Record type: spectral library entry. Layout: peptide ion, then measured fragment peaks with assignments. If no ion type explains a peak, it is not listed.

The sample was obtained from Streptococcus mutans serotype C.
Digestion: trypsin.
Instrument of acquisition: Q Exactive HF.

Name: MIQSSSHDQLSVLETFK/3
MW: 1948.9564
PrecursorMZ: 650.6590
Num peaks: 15
147.112 15 y1+
201.122 3 LS internal
217.137 100 a2+
242.149 4 IQ internal
245.132 5 b2+
294.181 13 y2+
395.225 19 y3+
524.271 11 y4+
637.353 13 y5+
658.845 4 y11++
659.344 4 y11++ isotope
823.450 17 y7+
844.913 19 y15-NH3++
936.538 11 y8+
1179.610 12 y10+
Confidence: 99%